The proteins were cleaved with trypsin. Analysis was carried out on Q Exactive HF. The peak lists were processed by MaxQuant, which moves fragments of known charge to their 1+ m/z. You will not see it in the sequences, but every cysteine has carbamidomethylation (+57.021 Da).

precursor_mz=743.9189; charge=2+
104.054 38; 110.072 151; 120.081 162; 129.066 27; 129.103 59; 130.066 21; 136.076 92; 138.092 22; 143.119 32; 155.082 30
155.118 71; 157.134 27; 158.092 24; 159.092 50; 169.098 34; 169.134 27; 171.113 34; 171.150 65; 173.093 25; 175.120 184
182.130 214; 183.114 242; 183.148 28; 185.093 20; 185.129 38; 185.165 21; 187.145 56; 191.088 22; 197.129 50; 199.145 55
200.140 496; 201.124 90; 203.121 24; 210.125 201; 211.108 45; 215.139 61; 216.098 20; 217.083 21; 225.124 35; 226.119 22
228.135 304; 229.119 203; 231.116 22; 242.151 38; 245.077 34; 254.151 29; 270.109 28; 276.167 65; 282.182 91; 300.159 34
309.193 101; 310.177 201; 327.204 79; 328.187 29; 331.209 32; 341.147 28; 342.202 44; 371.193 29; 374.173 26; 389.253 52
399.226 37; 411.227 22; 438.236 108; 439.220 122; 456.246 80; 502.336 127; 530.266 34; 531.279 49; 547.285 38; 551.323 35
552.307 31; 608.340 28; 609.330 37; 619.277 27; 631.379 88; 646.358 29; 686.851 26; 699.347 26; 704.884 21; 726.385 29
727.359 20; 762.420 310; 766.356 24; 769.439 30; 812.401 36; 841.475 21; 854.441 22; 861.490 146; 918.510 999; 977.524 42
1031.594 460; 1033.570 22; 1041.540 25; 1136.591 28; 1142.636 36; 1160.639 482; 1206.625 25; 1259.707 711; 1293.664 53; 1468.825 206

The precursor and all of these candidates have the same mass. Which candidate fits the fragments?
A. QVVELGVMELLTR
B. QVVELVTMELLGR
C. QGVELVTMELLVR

QVVELGVMELLTR, option A. Tally of matched b and y ions: 14 for A, 9 for B and 2 for C.

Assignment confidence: 99%
Interpreted peaks:
imm. M	104.054
int. LG-CO	143.119
y1-NH3+	158.092
int. LG	171.113
int. VV-CO	171.150
y1+	175.120
int. LT-CO	187.145
int. LT-H2O	197.129
int. VV	199.145
a2+	200.140
int. VE-CO	201.124
int. VM-CO	203.121
b2-H2O+	210.125
b2-NH3+	211.108
int. LT	215.139
b2+	228.135
int. VE	229.119
int. VM	231.116
y2+	276.167
int. ELG	300.159
b3-H2O+	309.193
b3-NH3+	310.177
b3+	327.204
int. VVE	328.187
int. VEL	342.202
int. MEL	374.173
y3+	389.253
int. VELG	399.226
b4-H2O+	438.236
b4-NH3+	439.220
b4+	456.246
y4+	502.336
b5-H2O+	551.323
b5-NH3+	552.307
b6-H2O+	608.340
b6-NH3+	609.330
y5+	631.379
y6+	762.420
y7+	861.490
y8+	918.510
y9+	1031.594
y10-H2O+	1142.636
y10+	1160.639
y11+	1259.707